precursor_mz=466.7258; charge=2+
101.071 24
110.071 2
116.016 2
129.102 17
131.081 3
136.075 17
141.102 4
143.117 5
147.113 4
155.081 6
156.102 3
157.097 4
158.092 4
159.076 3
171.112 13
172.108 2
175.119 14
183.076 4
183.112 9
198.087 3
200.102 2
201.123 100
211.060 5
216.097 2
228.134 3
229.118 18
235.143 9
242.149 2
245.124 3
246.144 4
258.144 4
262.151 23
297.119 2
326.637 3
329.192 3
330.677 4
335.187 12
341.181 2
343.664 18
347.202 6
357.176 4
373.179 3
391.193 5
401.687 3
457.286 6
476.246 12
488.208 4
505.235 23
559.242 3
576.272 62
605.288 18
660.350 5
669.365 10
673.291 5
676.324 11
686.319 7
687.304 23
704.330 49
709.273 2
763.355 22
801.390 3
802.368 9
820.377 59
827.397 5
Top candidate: DLQANESR (near certain)
Modified residues: none | Precursor error: +1.2 ppm | Cleavages seen: 6 of 7 | Protein match: Spectrin alpha chain, non-erythrocytic 1-like (LOC116308157, A0A6P8J9G7) | Observed mass: 931.437 Da
Fragment assignments:
Imm-Q: 101.071
y1-NH3: 158.092
QA-CO internal: 172.108
y1: 175.119
QA internal: 200.102
a2: 201.123
b2: 229.118
LQ internal: 242.149
y2-NH3: 245.124
y2: 262.151
y6-H2O++: 343.664
b3: 357.176
y3-H2O: 373.179
y3: 391.193
y4-NH3: 488.208
y4: 505.235
y5-NH3: 559.242
y5: 576.272
y6-H2O: 686.319
y6-NH3: 687.304
y6: 704.330

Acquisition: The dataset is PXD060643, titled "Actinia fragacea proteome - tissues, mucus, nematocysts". Taxon: Actinia fragacea. Experimental condition: material: nematocysts; extract: SDT buffer protein extract, trypsin digest. The proteins underwent trypsin digestion. The spectra were recorded on Q Exactive HF.